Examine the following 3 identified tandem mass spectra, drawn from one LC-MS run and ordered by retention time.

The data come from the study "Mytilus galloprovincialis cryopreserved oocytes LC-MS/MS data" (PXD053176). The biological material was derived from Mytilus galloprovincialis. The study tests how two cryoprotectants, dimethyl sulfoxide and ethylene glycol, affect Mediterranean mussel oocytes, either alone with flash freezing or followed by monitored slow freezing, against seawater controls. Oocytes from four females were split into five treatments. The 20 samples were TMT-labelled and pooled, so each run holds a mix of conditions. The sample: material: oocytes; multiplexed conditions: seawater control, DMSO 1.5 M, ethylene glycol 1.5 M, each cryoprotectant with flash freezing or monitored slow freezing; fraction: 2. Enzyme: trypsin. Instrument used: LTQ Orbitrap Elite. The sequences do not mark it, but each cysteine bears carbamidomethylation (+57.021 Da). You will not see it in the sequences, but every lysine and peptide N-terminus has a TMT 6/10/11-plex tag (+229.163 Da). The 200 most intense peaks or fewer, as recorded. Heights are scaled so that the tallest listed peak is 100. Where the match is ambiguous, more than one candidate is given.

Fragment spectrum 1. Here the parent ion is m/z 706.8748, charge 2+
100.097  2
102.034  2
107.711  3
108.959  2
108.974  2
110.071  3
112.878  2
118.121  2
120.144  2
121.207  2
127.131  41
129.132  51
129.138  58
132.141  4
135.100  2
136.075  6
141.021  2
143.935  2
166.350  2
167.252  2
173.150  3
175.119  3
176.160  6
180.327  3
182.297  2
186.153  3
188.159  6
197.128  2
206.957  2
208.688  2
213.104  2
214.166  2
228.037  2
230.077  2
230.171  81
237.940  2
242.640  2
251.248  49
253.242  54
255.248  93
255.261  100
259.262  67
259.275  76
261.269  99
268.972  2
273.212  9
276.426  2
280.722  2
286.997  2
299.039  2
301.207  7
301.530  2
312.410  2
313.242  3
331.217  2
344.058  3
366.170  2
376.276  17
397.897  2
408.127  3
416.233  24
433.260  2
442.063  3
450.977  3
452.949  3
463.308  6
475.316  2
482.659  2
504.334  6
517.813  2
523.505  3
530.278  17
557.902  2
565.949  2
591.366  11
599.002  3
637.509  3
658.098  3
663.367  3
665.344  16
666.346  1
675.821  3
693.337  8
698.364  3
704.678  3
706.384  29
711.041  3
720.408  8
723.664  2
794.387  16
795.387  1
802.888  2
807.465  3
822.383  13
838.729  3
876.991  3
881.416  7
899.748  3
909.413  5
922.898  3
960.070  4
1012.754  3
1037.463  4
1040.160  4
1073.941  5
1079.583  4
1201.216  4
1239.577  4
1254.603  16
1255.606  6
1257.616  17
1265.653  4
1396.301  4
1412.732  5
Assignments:
reporter ion 127.131
reporter ion 129.132
reporter ion 129.138
immonium Y 136.075
tag ion 230.171
a1 273.212
b1 301.207
y1 376.276
b2 416.233
y2 504.334
b3 530.278
y3 591.366
a4 665.344
a4 isotope 666.346
b4 693.337
precursor-17^2+ 698.364
y4 720.408
a5 794.387
a5 isotope 795.387
b5 822.383
a6 881.416
b6 909.413
b7 1037.463
precursor 1412.732
Interpretation: ADNYESQK, 0.90
Share of listed intensity explained: 34%

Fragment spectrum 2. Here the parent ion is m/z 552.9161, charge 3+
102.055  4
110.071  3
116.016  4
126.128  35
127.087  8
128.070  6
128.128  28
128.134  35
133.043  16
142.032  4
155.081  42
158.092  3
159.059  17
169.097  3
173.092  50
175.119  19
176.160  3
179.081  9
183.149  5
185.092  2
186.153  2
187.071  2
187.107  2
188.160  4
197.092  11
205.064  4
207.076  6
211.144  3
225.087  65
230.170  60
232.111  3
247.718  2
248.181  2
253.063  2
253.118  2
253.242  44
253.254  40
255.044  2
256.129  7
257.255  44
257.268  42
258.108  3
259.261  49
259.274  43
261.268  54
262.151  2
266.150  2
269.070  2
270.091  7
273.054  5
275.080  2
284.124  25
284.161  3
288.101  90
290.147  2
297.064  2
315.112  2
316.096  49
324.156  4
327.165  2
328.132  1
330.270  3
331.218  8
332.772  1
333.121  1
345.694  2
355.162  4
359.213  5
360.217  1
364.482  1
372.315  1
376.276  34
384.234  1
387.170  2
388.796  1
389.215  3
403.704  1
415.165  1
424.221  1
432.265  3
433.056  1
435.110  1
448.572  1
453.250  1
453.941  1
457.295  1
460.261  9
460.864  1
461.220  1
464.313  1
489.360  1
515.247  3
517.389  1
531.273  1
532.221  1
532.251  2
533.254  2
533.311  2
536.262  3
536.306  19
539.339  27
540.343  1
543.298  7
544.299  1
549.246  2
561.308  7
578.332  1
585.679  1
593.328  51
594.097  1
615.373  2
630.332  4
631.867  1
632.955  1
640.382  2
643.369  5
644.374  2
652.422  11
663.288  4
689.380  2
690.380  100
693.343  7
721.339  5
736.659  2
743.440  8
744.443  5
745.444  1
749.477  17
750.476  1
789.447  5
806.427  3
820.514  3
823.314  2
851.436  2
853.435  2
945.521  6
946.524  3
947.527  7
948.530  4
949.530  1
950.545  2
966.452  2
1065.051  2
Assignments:
immonium E 102.055
reporter ion 126.128
reporter ion 128.128
reporter ion 128.134
immonium C(cam) 133.043
y1-17 158.092
y1 175.119
tag ion 230.170
y2 290.147
b1 331.218
y3 389.215
a2 432.265
b2 460.261
y4-17 532.221
a3 533.311
b3-18 543.298
b3-18 isotope 544.299
y4 549.246
b3 561.308
y5 663.288
a4 693.343
b4 721.339
y6 823.314
Interpretation: TETCLCNCVDR, 0.90
Share of listed intensity explained: 18%

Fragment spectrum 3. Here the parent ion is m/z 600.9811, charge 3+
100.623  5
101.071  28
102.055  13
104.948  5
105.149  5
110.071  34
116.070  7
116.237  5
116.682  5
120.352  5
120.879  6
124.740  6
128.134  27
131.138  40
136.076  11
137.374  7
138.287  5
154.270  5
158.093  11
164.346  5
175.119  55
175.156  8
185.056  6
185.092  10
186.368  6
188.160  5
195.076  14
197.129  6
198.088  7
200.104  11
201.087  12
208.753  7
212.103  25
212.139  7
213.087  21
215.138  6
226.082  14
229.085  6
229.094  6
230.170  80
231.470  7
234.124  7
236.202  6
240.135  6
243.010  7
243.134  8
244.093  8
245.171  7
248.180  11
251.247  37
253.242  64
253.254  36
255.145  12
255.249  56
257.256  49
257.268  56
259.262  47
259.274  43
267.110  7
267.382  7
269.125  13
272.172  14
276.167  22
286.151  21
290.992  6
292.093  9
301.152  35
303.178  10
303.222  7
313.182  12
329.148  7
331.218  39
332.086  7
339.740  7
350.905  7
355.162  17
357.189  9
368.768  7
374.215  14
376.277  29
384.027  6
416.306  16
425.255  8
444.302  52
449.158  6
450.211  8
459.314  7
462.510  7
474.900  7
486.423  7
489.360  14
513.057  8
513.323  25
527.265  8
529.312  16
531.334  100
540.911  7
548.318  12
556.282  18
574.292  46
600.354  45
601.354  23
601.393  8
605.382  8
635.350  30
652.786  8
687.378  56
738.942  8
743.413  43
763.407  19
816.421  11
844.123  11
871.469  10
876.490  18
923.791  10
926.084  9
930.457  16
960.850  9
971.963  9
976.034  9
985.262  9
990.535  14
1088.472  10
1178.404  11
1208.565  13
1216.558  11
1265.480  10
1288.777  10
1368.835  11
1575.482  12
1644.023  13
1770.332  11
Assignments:
immonium Q 101.071
immonium E 102.055
reporter ion 128.134
reporter ion 131.138
y1-17 158.093
y1 175.119
tag ion 230.170
y2-17 286.151
y2 303.178
a1 303.222
b1 331.218
y3-17 357.189
y3 374.215
a2 416.306
b2 444.302
b3-18 513.323
b3 531.334
y5-18 556.282
y5 574.292
y6 687.378
b5 743.413
y7 816.421
b6 871.469
y8 930.457
Interpretation: TISPDQNELEAAQR, 0.99
Share of listed intensity explained: 34%